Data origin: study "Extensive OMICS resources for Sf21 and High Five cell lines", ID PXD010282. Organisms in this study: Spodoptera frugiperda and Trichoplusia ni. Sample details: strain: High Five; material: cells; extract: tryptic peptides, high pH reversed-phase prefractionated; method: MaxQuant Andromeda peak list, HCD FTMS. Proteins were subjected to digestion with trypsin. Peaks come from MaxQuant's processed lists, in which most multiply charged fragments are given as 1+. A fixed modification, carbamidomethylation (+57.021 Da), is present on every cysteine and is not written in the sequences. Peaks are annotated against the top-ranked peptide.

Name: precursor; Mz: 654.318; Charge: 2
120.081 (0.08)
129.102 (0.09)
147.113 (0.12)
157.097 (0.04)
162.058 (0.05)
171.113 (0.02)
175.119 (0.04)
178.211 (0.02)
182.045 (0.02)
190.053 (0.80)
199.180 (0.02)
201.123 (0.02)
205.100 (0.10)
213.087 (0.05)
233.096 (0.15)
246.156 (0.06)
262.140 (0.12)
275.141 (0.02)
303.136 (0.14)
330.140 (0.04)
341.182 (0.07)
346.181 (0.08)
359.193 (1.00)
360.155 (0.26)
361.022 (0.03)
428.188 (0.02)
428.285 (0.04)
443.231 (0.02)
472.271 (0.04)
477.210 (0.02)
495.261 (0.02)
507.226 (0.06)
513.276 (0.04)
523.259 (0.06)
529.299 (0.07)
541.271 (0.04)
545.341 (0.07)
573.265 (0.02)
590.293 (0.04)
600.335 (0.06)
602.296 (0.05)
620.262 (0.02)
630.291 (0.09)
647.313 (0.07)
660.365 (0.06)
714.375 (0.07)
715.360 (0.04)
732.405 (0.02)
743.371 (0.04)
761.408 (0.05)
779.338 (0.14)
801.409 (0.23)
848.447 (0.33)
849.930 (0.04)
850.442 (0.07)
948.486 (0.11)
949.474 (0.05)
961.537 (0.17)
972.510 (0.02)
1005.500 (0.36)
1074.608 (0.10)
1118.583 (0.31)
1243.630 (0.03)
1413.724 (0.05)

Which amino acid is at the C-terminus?
Lysine (K).

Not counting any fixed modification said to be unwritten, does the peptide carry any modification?
Yes, the peptide is modified: acetylation on the N-terminus and oxidation on M1.

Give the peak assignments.
y1 +K 147.113 | y2 +D 262.140 | y3 +P 359.193 | y4 +I 472.271 | y5 +G 529.299 | y6 +A 600.335 | y7 +N 714.375 | y8 +S 801.409 | y9 +F 948.486 | y10 +G 1005.500 | y11 +L 1118.583 | b1 +(ac)-M(ox) 190.053 | b2 +L 303.136 | b3 +G 360.155 | b4 +F 507.226 | b7 +SNA 779.338 | y1-H2O 129.102 | y3-H2O 341.182 | b4-CH4SO 443.231 | a1 162.058 | a2 275.141 | int(LG) 171.113 | int(PD) 213.087 | int(SNAG) 330.140 | imm. F 120.081

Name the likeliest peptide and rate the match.
(ac)-M(ox)LGFSNAGIPDK 99%

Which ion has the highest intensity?
m/z 359.193 is y3: the last 3 residues (PDK), charge 1+.